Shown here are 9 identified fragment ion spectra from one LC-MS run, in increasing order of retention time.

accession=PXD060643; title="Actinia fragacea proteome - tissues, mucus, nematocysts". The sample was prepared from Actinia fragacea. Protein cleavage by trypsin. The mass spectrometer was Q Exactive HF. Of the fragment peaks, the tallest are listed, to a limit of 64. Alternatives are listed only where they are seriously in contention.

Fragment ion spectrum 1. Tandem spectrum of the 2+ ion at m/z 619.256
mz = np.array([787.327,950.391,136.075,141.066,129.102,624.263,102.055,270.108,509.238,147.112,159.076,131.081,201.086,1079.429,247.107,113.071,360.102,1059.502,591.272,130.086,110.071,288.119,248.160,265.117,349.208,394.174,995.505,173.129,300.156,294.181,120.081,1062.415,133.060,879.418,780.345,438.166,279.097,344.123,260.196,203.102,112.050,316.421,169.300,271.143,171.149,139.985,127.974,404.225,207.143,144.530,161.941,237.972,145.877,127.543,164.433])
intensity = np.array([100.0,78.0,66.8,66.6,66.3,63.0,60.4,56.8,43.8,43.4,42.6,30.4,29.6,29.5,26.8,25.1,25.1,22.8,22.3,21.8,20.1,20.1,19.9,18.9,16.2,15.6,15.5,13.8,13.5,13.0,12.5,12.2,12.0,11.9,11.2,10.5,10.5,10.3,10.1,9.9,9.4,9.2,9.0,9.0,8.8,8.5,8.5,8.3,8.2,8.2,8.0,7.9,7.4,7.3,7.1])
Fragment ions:
- 147.112: y1 +K
- 248.160: y2 +T
- 349.208: y3 +T
- 509.238: y4 +C(cam)
- 624.263: y5 +D
- 787.327: y6 +Y
- 950.391: y7 +Y
- 1079.429: y8 +E
- 159.076: b2 +GT
- 288.119: b3 +E
- 129.102: y1-H2O
- 130.086: y1-NH3
- 1062.415: y8-NH3
- 141.066: b2-H2O
- 270.108: b3-H2O
- 131.081: a2
- 203.102: int TT
- 279.097: int YD
- 102.055: immonium E
- 136.075: immonium Y
Proposed sequence: GTEYYDC(cam)TTK (prob. 0.99)
Modifications: carbamidomethylation on C7
Bond coverage: 8 of 9
Source protein: Metalloendopeptidase (LOC116289599, A0A6P8HIK1)
Residues the ladder does not order: G1-T2

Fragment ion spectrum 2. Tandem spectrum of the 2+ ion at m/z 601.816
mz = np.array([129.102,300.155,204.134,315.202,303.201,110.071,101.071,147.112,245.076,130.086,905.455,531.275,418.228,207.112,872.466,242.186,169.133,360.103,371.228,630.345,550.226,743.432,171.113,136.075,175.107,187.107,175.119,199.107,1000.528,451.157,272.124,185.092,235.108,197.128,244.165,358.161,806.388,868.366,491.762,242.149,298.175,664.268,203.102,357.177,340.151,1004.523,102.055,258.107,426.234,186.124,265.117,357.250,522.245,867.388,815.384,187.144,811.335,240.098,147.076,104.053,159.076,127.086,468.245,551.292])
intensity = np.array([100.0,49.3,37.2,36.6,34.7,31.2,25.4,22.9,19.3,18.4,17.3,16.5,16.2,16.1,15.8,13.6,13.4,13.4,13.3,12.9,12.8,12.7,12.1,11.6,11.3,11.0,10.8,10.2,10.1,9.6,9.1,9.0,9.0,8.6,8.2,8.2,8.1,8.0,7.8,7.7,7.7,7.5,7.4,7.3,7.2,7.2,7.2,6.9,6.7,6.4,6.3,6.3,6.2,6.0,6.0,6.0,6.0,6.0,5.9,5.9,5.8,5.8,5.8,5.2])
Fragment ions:
- 147.112: y1 +K
- 806.388: y7
- 905.455: y8 +V
- 1004.523: y9 +V
- 551.292: y10^2 +P
- 199.107: b2 +TP
- 298.175: b3 +V
- 129.102: y1-H2O
- 130.086: y1-NH3
- 531.275: y5-NH3
- 171.113: a2
- 102.055: immonium E
Proposed sequence: TPVVEENVTSK (prob. 0.90)
Modifications: none
Bond coverage: 5 of 10
Source protein: Muscle M-line assembly protein unc-89-like (LOC116305184, A0A6P8IYK7)
Residues the ladder does not order: E5-S10

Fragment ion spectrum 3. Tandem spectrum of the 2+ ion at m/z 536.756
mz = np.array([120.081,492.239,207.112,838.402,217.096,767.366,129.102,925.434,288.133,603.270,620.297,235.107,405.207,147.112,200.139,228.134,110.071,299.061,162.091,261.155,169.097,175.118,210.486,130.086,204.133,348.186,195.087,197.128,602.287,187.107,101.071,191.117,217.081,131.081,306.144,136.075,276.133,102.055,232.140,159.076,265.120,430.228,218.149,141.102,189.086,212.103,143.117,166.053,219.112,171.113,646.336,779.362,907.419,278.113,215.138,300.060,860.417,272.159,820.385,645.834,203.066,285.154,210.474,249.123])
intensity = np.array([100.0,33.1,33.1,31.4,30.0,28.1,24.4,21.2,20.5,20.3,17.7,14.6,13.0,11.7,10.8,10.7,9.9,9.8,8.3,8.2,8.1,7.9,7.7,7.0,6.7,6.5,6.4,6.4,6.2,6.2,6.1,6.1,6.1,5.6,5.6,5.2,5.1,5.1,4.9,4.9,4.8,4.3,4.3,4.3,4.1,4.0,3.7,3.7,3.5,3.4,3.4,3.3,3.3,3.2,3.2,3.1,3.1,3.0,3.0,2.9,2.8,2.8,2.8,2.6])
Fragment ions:
- 147.112: y1 +K
- 204.133: y2 +G
- 261.155: y3 +G
- 348.186: y4 +S
- 405.207: y5 +G
- 492.239: y6 +S
- 620.297: y7 +Q
- 767.366: y8 +F
- 838.402: y9 +A
- 925.434: y10 +S
- 235.107: b2 +FS
- 306.144: b3 +A
- 129.102: y1-H2O
- 130.086: y1-NH3
- 187.107: y2-NH3
- 602.287: y7-H2O
- 603.270: y7-NH3
- 820.385: y9-H2O
- 907.419: y10-H2O
- 217.096: b2-H2O
- 288.133: b3-H2O
- 207.112: a2
- 131.081: int SA-CO
- 159.076: int SA
- 191.117: int AF-CO
- 219.112: int AF
- 276.133: int FQ
- 101.071: immonium Q
- 120.081: immonium F
Proposed sequence: FSAFQSGSGGK (prob. 0.99)
Modifications: none
Bond coverage: 10 of 10
Source protein: Trichohyalin-like isoform X1 (LOC116302387, A0A6P8IMB6)
Residues the ladder does not order: none

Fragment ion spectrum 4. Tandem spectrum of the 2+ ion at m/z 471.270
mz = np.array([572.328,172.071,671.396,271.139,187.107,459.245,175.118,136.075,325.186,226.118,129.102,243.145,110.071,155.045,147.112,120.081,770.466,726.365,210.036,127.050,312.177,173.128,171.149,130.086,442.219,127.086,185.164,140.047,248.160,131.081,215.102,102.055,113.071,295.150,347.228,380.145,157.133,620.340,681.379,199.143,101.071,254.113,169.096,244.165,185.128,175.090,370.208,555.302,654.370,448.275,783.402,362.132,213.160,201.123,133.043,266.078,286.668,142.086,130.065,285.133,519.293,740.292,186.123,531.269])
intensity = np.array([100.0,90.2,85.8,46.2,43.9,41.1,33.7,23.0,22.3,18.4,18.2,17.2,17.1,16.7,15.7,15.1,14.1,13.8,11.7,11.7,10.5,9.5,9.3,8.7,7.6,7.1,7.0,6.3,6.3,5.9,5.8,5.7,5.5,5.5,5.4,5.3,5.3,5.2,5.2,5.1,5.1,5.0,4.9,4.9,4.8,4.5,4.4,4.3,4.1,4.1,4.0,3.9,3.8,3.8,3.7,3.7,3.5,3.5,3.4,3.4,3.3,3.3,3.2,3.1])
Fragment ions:
- 175.118: y1 +R
- 312.177: y2 +H
- 459.245: y3 +F
- 572.328: y4 +I
- 286.668: y4^2
- 671.396: y5 +V
- 770.466: y6 +V
- 172.071: b2 +GN
- 271.139: b3 +V
- 370.208: b4 +V
- 295.150: y2-NH3
- 442.219: y3-NH3
- 555.302: y4-NH3
- 654.370: y5-NH3
- 155.045: b2-NH3
- 254.113: b3-NH3
- 243.145: a3
- 171.149: int VV-CO
- 185.164: int VI-CO
- 199.143: int VV
- 213.160: int VI
- 285.133: int FH
- 110.071: immonium H
- 120.081: immonium F
Proposed sequence: GNVVIFHR (prob. 0.99)
Modifications: none
Bond coverage: 6 of 7
Source protein: Peptidyl-glycine alpha-amidating monooxygenase B-like isoform X1 (LOC116290559, A0A6P8HEP5)
Residues the ladder does not order: G1-N2

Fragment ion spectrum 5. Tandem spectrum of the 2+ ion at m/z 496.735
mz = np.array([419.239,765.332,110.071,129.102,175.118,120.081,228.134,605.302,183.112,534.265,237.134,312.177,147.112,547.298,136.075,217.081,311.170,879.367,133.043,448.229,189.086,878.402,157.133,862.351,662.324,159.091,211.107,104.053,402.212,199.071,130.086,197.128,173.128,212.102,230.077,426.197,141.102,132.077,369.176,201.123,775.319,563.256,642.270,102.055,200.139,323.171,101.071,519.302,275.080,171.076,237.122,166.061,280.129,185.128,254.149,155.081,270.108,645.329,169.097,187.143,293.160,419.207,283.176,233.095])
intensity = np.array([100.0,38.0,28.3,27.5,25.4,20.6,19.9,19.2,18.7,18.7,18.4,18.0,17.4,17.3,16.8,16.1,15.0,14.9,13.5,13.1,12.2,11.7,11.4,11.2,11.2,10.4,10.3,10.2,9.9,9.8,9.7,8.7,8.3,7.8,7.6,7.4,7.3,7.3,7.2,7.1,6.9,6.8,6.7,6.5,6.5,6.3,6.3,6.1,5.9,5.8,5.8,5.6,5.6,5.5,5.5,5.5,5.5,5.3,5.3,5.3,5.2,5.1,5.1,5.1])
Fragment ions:
- 175.118: y1 +R
- 419.239: y3 +PF
- 534.265: y4 +D
- 605.302: y5 +A
- 765.332: y6 +C(cam)
- 879.367: y7 +N
- 228.134: b2 +LN
- 402.212: y3-NH3
- 862.351: y7-NH3
- 211.107: b2-NH3
- 200.139: a2
- 120.081: immonium F
- 133.043: immonium C(cam)
Proposed sequence: LNC(cam)ADPFR (prob. 0.99)
Modifications: carbamidomethylation on C3
Bond coverage: 6 of 7
Source protein: Balbiani ring protein 3-like (LOC116294647, A0A6P8HP39)
Residues the ladder does not order: P6-F7

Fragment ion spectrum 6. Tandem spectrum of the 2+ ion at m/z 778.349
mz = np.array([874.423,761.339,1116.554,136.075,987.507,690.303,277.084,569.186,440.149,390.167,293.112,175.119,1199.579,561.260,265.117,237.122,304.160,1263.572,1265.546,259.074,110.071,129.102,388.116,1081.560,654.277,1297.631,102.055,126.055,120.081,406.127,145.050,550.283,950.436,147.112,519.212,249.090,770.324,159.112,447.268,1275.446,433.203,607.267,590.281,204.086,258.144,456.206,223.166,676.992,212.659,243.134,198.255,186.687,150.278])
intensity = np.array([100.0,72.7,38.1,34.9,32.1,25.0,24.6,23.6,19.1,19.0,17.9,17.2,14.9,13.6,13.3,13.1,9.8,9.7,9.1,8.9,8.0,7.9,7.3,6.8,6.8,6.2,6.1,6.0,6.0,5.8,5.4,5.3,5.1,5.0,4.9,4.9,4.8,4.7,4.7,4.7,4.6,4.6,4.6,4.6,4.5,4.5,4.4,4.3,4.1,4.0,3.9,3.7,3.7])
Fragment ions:
- 175.119: y1 +R
- 304.160: y2 +E
- 433.203: y3 +E
- 561.260: y4 +Q
- 690.303: y5 +E
- 761.339: y6 +A
- 874.423: y7 +L
- 987.507: y8 +I
- 1116.554: y9 +E
- 293.112: b2 +YE
- 440.149: b3 +M(ox)
- 569.186: b4 +E
- 1199.579: y10-CH4SO
- 265.117: a2
- 243.134: int EI
- 249.090: int EM(ox)-CO
- 259.074: int EM(ox)-H2O
- 277.084: int EM(ox)
- 388.116: int EM(ox)E-H2O
- 390.167: int M(ox)EI
- 406.127: int EM(ox)E
- 519.212: int EM(ox)EI
- 102.055: immonium E
- 136.075: immonium Y
Proposed sequence: YEM(ox)EILAEQEER (prob. 0.99)
Modifications: oxidation on M3
Bond coverage: 10 of 11
Source protein: EF-hand domain-containing protein D2-like (LOC116296524, A0A6P8HVH6)
Residues the ladder does not order: Y1-E2

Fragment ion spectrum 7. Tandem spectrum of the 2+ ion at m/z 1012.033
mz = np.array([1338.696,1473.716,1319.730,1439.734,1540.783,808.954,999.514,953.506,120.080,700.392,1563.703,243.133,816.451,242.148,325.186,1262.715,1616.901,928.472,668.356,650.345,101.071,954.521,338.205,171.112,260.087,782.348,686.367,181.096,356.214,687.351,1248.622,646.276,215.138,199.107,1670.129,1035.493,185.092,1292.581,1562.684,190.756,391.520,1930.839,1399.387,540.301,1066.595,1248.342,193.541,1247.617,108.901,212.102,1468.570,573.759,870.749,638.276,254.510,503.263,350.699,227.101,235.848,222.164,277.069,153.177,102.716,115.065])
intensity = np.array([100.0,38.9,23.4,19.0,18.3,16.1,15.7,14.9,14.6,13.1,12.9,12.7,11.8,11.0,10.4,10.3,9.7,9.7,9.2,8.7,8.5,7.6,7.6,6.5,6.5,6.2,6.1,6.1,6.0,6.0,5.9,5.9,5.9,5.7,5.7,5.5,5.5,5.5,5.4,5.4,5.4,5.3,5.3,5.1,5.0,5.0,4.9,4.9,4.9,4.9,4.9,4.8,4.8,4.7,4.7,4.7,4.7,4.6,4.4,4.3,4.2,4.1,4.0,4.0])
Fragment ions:
- 816.451: y9
- 953.506: y10 +H
- 1066.595: y11 +L
- 1262.715: y13 +PV
- 1319.730: y14 +G
- 1616.901: y17 +PTV
- 808.954: y17^2
- 954.521: y20^2 +GSF
- 260.087: b3 +DGS
- 101.071: immonium Q
- 120.080: immonium F
Proposed sequence: DGSFPTVGPVLHGGSLQGGLK (prob. 0.90)
Modifications: none
Bond coverage: 8 of 20
Source protein: CD109 antigen (LOC116299474, A0A6P8I7L3)
Residues the ladder does not order: G2-S3, P5-V7, P9-V10, G13-K21

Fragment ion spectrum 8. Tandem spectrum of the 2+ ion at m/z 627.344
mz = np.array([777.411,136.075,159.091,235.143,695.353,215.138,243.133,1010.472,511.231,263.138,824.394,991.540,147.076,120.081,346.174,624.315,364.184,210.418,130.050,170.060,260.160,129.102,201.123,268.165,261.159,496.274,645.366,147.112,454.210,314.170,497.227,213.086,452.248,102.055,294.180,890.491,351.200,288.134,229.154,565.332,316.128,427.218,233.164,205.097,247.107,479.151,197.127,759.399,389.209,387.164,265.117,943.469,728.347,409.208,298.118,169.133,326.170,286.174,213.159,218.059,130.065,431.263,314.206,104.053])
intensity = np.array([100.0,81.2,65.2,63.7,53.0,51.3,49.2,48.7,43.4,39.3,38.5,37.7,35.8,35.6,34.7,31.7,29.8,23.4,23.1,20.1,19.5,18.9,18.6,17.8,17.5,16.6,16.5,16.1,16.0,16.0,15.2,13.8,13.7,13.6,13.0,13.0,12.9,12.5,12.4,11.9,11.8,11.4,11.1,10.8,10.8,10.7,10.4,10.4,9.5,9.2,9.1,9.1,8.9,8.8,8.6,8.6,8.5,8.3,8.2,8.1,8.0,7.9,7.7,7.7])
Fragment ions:
- 147.112: y1 +K
- 351.200: y3 +FG
- 452.248: y4 +T
- 777.411: y7 +PEV
- 389.209: y7^2
- 890.491: y8 +L
- 991.540: y9 +T
- 496.274: y9^2
- 263.138: b2 +VY
- 364.184: b3 +T
- 129.102: y1-H2O
- 759.399: y7-H2O
- 346.174: b3-H2O
- 235.143: a2
- 326.170: int PEV
- 427.218: int PEVT
- 102.055: immonium E
- 120.081: immonium F
- 136.075: immonium Y
Proposed sequence: VYTLPEVTFGK (prob. 0.98)
Modifications: none
Bond coverage: 6 of 10
Residues the ladder does not order: V1-Y2, P5-V7, F9-G10

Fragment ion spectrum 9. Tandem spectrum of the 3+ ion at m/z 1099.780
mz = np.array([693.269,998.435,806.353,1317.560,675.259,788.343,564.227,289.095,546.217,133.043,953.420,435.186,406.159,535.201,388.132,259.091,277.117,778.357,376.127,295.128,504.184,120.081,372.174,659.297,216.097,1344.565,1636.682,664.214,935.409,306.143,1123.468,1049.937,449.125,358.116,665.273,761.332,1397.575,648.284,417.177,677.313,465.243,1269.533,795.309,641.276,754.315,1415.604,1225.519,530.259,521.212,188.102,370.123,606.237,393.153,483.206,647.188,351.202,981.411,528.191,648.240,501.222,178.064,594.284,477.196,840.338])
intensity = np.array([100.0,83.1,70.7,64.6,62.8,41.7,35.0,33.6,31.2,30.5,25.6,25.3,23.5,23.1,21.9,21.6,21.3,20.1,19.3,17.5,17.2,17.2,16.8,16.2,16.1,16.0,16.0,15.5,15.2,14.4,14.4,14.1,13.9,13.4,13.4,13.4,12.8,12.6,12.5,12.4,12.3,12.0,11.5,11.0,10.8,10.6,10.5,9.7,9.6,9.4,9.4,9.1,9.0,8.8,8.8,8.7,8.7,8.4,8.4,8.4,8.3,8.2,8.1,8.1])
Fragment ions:
- 351.202: y3 +FGK
- 465.243: y4 +N
- 594.284: y5 +E
- 754.315: y6 +C(cam)
- 998.435: y8 +PF
- 1344.565: y11 +SC(cam)V
- 1415.604: y12 +A
- 1049.937: y18^2
- 1123.468: y19^2 +F
- 1225.519: y21^2 +GF
- 1317.560: y23^2 +PS
- 1397.575: y24^2 +C(cam)
- 216.097: b2 +NT
- 376.127: b3 +C(cam)
- 504.184: b4 +Q
- 664.214: b5 +C(cam)
- 981.411: y8-NH3
- 358.116: b3-H2O
- 647.188: b5-NH3
- 188.102: a2
- 449.125: int C(cam)QC(cam)
- 648.240: int PFC(cam)EN
- 795.309: int PFC(cam)ENF
- 120.081: immonium F
- 133.043: immonium C(cam)
Proposed sequence: NTC(cam)QC(cam)PSGFFGSLC(cam)EHASC(cam)VPFC(cam)ENFGK (prob. 0.99)
Modifications: carbamidomethylation on C3, carbamidomethylation on C5, carbamidomethylation on C14, carbamidomethylation on C19 and carbamidomethylation on C23
Bond coverage: 14 of 27
Source protein: Mucin-5AC-like (LOC116293413, A0A6P8HLS4)
Residues the ladder does not order: N1-T2, P6-S7, G8-F9, G11-H16, S18-V20, P21-F22, F26-K28